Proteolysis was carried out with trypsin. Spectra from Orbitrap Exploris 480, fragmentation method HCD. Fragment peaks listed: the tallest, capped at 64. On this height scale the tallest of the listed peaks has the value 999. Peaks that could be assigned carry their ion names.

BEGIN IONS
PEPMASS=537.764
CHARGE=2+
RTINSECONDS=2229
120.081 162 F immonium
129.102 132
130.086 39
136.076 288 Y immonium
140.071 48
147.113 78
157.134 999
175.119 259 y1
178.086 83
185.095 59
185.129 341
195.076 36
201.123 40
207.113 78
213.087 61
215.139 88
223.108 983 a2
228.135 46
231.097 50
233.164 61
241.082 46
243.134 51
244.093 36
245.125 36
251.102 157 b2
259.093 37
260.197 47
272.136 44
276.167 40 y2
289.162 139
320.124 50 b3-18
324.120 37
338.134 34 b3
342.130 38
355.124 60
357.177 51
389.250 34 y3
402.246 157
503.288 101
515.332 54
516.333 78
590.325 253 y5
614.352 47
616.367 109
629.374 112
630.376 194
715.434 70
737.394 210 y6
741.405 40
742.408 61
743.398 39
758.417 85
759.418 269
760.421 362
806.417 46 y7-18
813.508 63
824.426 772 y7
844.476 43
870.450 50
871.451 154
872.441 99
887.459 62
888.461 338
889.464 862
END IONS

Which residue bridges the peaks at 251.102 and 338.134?
Taking the difference yields 87.032, in agreement with serine (S), residue mass 87.032.

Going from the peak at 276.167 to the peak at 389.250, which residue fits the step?
gap=113.083; residue=leucine or isoleucine (L/I); residue mass=113.084

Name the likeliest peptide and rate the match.
1) SYSFSNLTR (prob. 99%)

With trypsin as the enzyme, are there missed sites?
None were missed.

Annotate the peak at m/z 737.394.
m/z 737.394 corresponds to y6, i.e. the last 6 residues (FSNLTR), charge 1+.

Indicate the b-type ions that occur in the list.
b2 and b3.